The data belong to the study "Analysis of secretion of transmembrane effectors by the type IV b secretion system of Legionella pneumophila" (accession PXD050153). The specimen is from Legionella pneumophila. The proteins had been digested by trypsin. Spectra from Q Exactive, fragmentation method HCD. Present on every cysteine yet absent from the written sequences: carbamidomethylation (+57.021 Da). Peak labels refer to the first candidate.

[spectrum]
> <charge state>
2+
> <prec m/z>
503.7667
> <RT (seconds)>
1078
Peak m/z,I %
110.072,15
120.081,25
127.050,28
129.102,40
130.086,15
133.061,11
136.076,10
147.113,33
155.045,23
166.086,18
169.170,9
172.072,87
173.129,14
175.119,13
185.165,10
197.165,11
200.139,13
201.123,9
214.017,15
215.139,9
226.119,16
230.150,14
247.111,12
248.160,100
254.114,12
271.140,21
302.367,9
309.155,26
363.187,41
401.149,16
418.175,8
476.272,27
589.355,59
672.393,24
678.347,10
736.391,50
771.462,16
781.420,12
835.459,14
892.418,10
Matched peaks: 147.113 [y1 +K] | 248.160 [y2 +T] | 363.187 [y3 +D] | 476.272 [y4 +I] | 589.355 [y5 +L] | 736.391 [y6 +M(ox)] | 835.459 [y7 +V] | 172.072 [b2 +GN] | 271.140 [b3 +V] | 418.175 [b4 +M(ox)] | 129.102 [y1-H2O] | 130.086 [y1-NH3] | 230.150 [y2-H2O] | 672.393 [y6-CH4SO] | 771.462 [y7-CH4SO] | 155.045 [b2-NH3] | 254.114 [b3-NH3] | 401.149 [b4-NH3] | 247.111 [int(VM(ox))]
First choice: GNVM(ox)LIDTK
Confidence: high, 99%
Mods: oxidation on M4; Molecular formula: C42H75N11O15S; Precursor error: +2.3 ppm; Explained intensity: 68%; Backbone bonds with an ion: 7 of 8; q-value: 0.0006; Measured neutral mass: 1005.519 Da; Order not fixed by the main ion series: G1-N2